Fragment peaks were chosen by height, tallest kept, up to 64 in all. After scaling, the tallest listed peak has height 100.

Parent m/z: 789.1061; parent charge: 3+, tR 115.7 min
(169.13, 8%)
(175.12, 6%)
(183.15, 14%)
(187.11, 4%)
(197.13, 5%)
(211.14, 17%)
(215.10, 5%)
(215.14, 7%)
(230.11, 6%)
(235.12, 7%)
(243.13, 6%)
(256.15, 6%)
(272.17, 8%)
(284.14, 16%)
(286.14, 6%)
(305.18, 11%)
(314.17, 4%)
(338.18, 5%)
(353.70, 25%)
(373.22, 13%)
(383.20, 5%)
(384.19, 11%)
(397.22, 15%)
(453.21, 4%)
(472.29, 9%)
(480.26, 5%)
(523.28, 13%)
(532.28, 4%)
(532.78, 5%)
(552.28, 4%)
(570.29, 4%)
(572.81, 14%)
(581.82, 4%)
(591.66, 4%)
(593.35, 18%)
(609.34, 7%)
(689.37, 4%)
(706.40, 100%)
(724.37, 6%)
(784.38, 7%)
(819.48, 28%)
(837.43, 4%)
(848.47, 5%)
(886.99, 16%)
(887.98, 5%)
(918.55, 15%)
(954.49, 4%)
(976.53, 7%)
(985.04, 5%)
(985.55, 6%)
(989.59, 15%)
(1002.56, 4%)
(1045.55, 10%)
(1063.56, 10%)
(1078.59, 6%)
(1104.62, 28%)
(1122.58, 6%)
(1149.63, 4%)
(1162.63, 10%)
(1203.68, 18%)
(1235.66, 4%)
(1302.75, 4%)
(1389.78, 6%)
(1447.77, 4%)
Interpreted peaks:
175.12: y1 +R
272.17: y2 +P
373.22: y3 +T
472.29: y4 +V
609.34: y5 +H
305.18: y5++
706.40: y6 +P
353.70: y6++
819.48: y7 +L
918.55: y8 +V
989.59: y9 +A
1104.62: y10 +D
1203.68: y11 +V
1302.75: y12 +V
1389.78: y13 +S
886.99: y17++
985.04: y19++ +PV
211.14: b2 +LP
397.22: b3 +W
593.35: b5 +PV
848.47: b8 +PSA
976.53: b9 +Q
1063.56: b10 +S
1162.63: b11 +V
1447.77: b14 +VDA
689.37: y6-NH3
1045.55: b10-H2O
183.15: a2
169.13: internal-PV-CO
187.11: internal-SV
197.13: internal-PV
215.10: internal-VD
235.12: internal-PH
284.14: internal-PW
286.14: internal-VDA
314.17: internal-VVD
338.18: internal-HVT
383.20: internal-WPV
384.19: internal-PSAQ
480.26: internal-PWPV
532.28: internal-PHVTP
570.29: internal-PSAQSV
Candidate sequences:
1) LPWPVPSAQSVVDAVLPHVTPR - 95%
Molecular formula: C110H173N29O29
Error: +0.5 ppm
Bonds covered: 17 of 21
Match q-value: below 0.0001
Species: Myxococcus xanthus
Order not shown by the fragments: L1-P2, P4-V5, P6-A8

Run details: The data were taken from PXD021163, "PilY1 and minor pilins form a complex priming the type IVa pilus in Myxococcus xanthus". Taxon: Myxococcus xanthus DK 1622. The sample: strain: DK1622 derivative. Digested with trypsin. MS instrument: Q Exactive.